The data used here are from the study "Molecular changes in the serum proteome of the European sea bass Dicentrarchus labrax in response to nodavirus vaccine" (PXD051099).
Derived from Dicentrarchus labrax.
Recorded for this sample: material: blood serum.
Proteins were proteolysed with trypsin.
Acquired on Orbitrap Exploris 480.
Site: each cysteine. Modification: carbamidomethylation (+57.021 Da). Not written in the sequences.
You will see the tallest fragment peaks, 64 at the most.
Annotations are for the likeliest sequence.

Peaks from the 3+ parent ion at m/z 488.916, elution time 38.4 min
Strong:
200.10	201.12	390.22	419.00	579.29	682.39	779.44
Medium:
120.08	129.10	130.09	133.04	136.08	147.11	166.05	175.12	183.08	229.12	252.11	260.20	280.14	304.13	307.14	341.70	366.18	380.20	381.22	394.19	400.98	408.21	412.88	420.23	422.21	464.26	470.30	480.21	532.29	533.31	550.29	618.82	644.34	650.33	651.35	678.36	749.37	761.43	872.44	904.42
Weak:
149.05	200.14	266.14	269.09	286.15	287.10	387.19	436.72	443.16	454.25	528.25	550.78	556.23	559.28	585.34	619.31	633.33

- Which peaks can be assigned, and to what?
  120.08 (F immonium); 175.12 (y_1); 201.12 (a_2); 229.12 (b_2); 366.18 (b_3); 394.19 (b_7++); 408.21 (y_7++); 412.88 (y_11+++); 422.21 (internal HNIG); 436.72 (y_8++); 464.26 (y_4); 480.21 (b_4); 528.25 (b_10-NH3++); 550.29 (y_10++); 579.29 (y_5); 618.82 (y_11++); 650.33 (b_6); 678.36 (y_6); 872.44 (y_8)

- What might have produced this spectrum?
  DIHNIGHVDAAFR (99%)